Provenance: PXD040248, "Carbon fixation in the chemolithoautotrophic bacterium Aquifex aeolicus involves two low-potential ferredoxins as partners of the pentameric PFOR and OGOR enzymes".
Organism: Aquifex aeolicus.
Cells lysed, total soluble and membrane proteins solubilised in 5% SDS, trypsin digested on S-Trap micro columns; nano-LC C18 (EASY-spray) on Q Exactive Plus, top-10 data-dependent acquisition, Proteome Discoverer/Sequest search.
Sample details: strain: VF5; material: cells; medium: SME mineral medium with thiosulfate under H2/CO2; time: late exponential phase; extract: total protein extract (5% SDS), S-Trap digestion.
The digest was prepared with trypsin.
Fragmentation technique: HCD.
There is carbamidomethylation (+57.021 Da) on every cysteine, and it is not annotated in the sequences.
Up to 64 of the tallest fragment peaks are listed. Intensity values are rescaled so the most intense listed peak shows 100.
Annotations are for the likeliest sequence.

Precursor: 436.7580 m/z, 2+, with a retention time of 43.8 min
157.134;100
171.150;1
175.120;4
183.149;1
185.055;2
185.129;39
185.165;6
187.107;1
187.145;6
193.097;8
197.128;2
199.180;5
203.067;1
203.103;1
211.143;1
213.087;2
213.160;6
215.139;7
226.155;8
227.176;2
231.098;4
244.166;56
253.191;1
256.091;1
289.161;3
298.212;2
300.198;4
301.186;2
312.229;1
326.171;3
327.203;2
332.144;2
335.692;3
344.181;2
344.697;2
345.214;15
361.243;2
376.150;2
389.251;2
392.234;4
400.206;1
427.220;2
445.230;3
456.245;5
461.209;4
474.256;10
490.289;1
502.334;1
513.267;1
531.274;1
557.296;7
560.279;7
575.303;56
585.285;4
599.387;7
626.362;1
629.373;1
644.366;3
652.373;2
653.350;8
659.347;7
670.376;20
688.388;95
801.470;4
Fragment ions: 157.134: a2; 185.129: b2; 187.145: internal LT-28; 197.128: internal LT-18; 199.180: internal LL-28; 203.103: internal TE-28; 213.087: internal TE-18; 215.139: internal LT; 226.155: y2-18; 227.176: internal LL; 231.098: internal TE; 244.166: y2; 298.212: b3; 326.171: internal LTE-18; 327.203: y3-18; 332.144: internal TET; 335.692: y6-18(2+); 344.181: internal LTE; 344.697: y6(2+); 345.214: y3; 392.234: y7-18(2+); 445.230: internal LTET; 456.245: y4-18; 474.256: y4; 557.296: y5-18; 575.303: y5; 670.376: y6-18; 688.388: y6; 801.470: y7
Best hit: ALLTETPK
Certainty: 99%
Other possibilities: -
Modifications: none; Chemical formula: C39H69N9O13; Calculated monoisotopic mass: 871.5015 Da; Intensity explained: 82%; Cleavages seen: 6 of 7; Protein match: Tryptophan--tRNA ligase (trpS, O67115); Organism: Aquifex aeolicus; Neutral mass: 871.501 Da; Residues the ladder does not order: P7-K8